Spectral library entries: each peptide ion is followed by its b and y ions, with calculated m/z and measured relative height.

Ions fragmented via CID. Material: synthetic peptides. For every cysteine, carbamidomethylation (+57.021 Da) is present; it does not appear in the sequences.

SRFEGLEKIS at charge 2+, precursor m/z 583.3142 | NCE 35
219.134 (20) "y2"
347.229 (30) "y3"
474.251 (40) "b8^2"
476.271 (20) "y4"
520.251 (60) "b4"
530.793 (999) "b9^2"
539.798 (20) "y9^2"
646.377 (20) "y6"
690.357 (120) "b6"
819.400 (300) "b7"
947.495 (230) "b8"

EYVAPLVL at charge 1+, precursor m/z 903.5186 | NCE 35
392.182 (20) "b3"
441.307 (460) "y4"
463.219 (30) "b4"
512.344 (140) "y5"
611.413 (30) "y6"
673.356 (170) "b6"
772.424 (999) "b7"

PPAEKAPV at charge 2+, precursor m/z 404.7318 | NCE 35
195.113 (30) "b2"
215.139 (390) "y2"
266.150 (20) "b3"
286.176 (80) "y3"
297.666 (30) "b6^2"
307.679 (10) "y6^2"
346.192 (280) "b7^2"
356.205 (909) "y7^2"
395.193 (999) "b4"
414.271 (20) "y4"
523.287 (150) "b5"
543.314 (30) "y5"
594.325 (190) "b6"
614.351 (70) "y6"
691.377 (30) "b7"
711.404 (220) "y7"

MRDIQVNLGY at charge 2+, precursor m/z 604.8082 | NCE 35
182.081 (169) "y1"
239.103 (323) "y2"
288.149 (31) "b2"
352.187 (169) "y3"
372.197 (31) "b6^2"
403.176 (31) "b3"
429.219 (277) "b7^2"
466.230 (369) "y4"
485.761 (430) "b8^2"
514.271 (999) "b9^2"
516.260 (184) "b4"
539.288 (61) "y9^2"
565.298 (230) "y5"
644.318 (277) "b5"
693.357 (92) "y6"
743.387 (676) "b6"
857.430 (261) "b7"
921.468 (31) "y8"
970.514 (584) "b8"
1027.535 (353) "b9"

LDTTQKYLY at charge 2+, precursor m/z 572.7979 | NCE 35
182.081 (350) "y1"
229.118 (70) "b2"
295.165 (140) "y2"
330.166 (40) "b3"
357.695 (20) "y5^2"
425.719 (120) "b7^2"
431.214 (20) "b4"
458.229 (30) "y3"
458.742 (140) "y7^2"
482.261 (460) "b8^2"
516.256 (20) "y8^2"
559.272 (70) "b5"
586.324 (70) "y4"
687.367 (80) "b6"
714.382 (90) "y5"
815.430 (90) "y6"
850.430 (310) "b7"
916.477 (170) "y7"
963.515 (999) "b8"
1031.504 (20) "y8"

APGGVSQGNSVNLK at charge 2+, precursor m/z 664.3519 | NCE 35
226.119 (20) "b3"
260.197 (40) "y2"
283.140 (110) "b4"
374.240 (130) "y3"
382.208 (220) "b5"
469.241 (30) "b6"
473.308 (90) "y4"
560.340 (90) "y5"
580.307 (100) "y12^2"
597.299 (100) "b7"
628.833 (759) "y13^2"
674.383 (60) "y6"
731.405 (460) "y7"
768.363 (30) "b9"
855.396 (20) "b10"
859.463 (170) "y8"
946.495 (999) "y9"
954.464 (90) "b11"
1045.564 (100) "y10"
1068.507 (70) "b12"
1102.585 (90) "y11"
1159.607 (230) "y12"
1181.591 (70) "b13"

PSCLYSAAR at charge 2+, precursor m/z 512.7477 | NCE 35
175.119 (50) "y1"
185.092 (160) "b2"
246.156 (90) "y2"
317.193 (110) "y3"
345.123 (240) "b3"
404.225 (460) "y4"
420.705 (210) "y7^2"
458.207 (300) "b4"
464.221 (50) "y8^2"
567.289 (999) "y5"
621.270 (160) "b5"
680.373 (559) "y6"
708.302 (40) "b6"
779.339 (20) "b7"
840.403 (859) "y7"
850.376 (30) "b8"
927.435 (480) "y8"

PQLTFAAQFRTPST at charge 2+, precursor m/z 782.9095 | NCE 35
226.119 (120) "b2"
304.150 (190) "y3"
339.203 (280) "b3"
405.198 (190) "y4"
440.250 (120) "b4"
454.235 (10) "y8^2"
561.299 (609) "y5"
563.288 (10) "y10^2"
580.814 (50) "b10^2"
587.319 (160) "b5"
613.812 (50) "y11^2"
631.338 (180) "b11^2"
658.356 (250) "b6"
670.354 (50) "y12^2"
679.864 (110) "b12^2"
708.367 (999) "y6"
723.380 (460) "b13^2"
729.393 (150) "b7"
734.383 (50) "y13^2"
836.426 (669) "y7"
857.452 (330) "b8"
907.463 (999) "y8"
978.500 (919) "y9"
1004.520 (220) "b9"
1125.569 (649) "y10"
1160.621 (450) "b10"
1226.616 (659) "y11"
1261.669 (659) "b11"
1339.700 (609) "y12"

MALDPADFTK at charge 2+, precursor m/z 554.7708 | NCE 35
203.085 (290) "b2"
248.160 (10) "y2"
316.169 (220) "b3"
339.676 (100) "y6^2"
395.229 (60) "y3"
431.196 (549) "b4"
453.732 (80) "y8^2"
489.251 (30) "y9^2"
510.256 (20) "y4"
581.293 (20) "y5"
599.286 (20) "b6"
678.346 (999) "y6"
714.313 (50) "b7"
793.373 (629) "y7"
861.381 (20) "b8"
906.457 (859) "y8"
962.429 (30) "b9"
977.494 (190) "y9"

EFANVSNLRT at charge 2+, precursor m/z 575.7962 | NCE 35
276.167 (140) "y2"
277.118 (50) "b2"
348.155 (20) "b3"
389.251 (130) "y3"
402.222 (30) "y7^2"
437.741 (60) "y8^2"
462.198 (40) "b4"
503.294 (200) "y4"
511.275 (30) "y9^2"
516.267 (599) "b9^2"
561.267 (200) "b5"
590.326 (999) "y5"
648.299 (40) "b6"
689.394 (230) "y6"
762.342 (20) "b7"
803.437 (160) "y7"
874.474 (140) "y8"
875.426 (90) "b8"
1031.527 (20) "b9"

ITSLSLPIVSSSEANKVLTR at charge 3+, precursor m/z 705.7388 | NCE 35
215.139 (20) "b2"
415.255 (10) "b4"
465.772 (20) "y8^2"
502.287 (10) "b5"
596.320 (20) "y11^2"
615.371 (60) "b6"
616.414 (60) "y5"
750.923 (310) "y14^2"
807.465 (140) "y15^2"
850.981 (450) "y16^2"
907.523 (130) "y17^2"
920.525 (10) "b18^2"
951.039 (999) "y18^2"
1001.563 (140) "y19^2"

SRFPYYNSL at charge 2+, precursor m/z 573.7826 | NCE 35
219.134 (155) "y2"
244.140 (111) "b2"
244.634 (11) "b4^2"
333.177 (122) "y3"
391.209 (189) "b3"
407.698 (11) "b6^2"
464.719 (78) "b7^2"
488.262 (33) "b4"
496.240 (122) "y4"
508.235 (999) "b8^2"
530.267 (11) "y8^2"
651.325 (266) "b5"
659.304 (22) "y5"
756.356 (144) "y6"
814.388 (311) "b6"
903.425 (155) "y7"
928.431 (344) "b7"
1015.463 (122) "b8"

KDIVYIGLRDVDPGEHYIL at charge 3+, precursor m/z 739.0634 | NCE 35
456.282 (12) "b4"
545.308 (23) "y4"
587.335 (35) "b10^2"
636.869 (12) "b11^2"
657.328 (12) "y11^2"
674.351 (46) "y5"
694.383 (999) "b12^2"
828.425 (360) "y7"
835.941 (105) "b15^2"
880.454 (58) "y15^2"
904.471 (128) "b16^2"
929.989 (58) "y16^2"
943.452 (12) "y8"
986.531 (128) "y17^2"
1042.520 (35) "y9"
1044.044 (70) "y18^2"

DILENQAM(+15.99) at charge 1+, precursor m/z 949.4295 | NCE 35
342.202 (20) "b3"
365.149 (60) "y3"
471.245 (50) "b4"
479.192 (270) "y4"
585.288 (70) "b5"
608.234 (170) "y5"
713.346 (569) "b6"
721.319 (529) "y6"
784.384 (999) "b7"
834.403 (40) "y7"